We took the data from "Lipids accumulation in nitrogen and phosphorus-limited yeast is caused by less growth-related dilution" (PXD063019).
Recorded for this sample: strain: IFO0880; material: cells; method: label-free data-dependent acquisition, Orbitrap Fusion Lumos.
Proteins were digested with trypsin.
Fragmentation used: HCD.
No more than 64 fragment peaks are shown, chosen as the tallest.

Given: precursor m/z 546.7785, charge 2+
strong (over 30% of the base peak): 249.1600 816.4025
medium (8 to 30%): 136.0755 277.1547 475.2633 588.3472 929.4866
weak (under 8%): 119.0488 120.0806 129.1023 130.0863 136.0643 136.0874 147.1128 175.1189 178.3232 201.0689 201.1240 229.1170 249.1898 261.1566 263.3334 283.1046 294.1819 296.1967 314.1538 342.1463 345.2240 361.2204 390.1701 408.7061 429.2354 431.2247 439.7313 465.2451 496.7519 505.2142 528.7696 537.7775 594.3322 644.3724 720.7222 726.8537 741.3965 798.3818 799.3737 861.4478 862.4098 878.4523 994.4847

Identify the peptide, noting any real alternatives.
* YIC[Nethylmaleimide]INSVR, 99%

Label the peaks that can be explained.
175.1189 -> y1+, 361.2204 -> y3+, 475.2633 -> y4+, 588.3472 -> y5+, 816.4025 -> y6+, 408.7061 -> y6++, 929.4866 -> y7+, 465.2451 -> y7++, 277.1547 -> b2+, 505.2142 -> b3+, 799.3737 -> y6-NH3+, 249.1600 -> a2+, 537.7775 -> precursor-H2O++, 314.1538 -> int(IC[Nethylmaleimide]-CO), 342.1463 -> int(IC[Nethylmaleimide]), 136.0755 -> immonium Y

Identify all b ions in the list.
b2 and b3.

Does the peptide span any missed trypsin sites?
Count: 0.

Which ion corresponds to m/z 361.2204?
The m/z 361.2204 peak is y3+, meaning the last 3 residues (SVR), charge 1+.

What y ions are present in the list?
y1, y3, y4, y5, y6 and y7.